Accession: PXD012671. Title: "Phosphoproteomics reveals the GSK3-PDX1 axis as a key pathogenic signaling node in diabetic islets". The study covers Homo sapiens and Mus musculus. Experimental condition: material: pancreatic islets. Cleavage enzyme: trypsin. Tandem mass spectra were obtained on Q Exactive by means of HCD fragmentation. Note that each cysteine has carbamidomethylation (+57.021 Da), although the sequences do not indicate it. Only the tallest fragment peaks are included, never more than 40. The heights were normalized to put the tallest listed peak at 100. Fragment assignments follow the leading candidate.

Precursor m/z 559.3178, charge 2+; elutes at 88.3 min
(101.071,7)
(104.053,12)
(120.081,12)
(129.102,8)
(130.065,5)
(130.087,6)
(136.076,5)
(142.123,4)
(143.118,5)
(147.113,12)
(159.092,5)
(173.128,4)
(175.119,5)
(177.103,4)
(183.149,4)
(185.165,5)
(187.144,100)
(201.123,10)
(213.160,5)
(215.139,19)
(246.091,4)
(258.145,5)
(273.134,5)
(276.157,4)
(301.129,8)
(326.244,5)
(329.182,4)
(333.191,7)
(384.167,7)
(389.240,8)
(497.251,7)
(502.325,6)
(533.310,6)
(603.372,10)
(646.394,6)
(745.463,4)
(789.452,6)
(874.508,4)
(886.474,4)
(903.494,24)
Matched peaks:
y1 +K: 147.11
y2 +E: 276.16
y3 +L: 389.24
y4 +L: 502.33
y5 +T: 603.37
y6 +W: 789.45
y7 +N: 903.49
b2 +TI: 215.14
b3 +N: 329.18
y1-H2O: 129.10
y1-NH3: 130.09
y2-H2O: 258.15
y7-NH3: 886.47
b4-H2O: 497.25
a2: 187.14
internal NW-CO: 273.13
internal NW: 301.13
imm W: 159.09
Proposed sequence: TINWTLLEK, probability 99%
Mass error: +2.8 ppm
Matched intensity: 65%
From protein: Protein kinase C delta type (PRKCD, Q05655)
Location: 605-613
Order not fixed by the main ion series: T1-I2
Likely co-fragmented peptide: MNEVISLWK (2+), giving b2 246.09, y2 333.19, y4 533.31, y5 646.39, y6 745.46, y7 874.51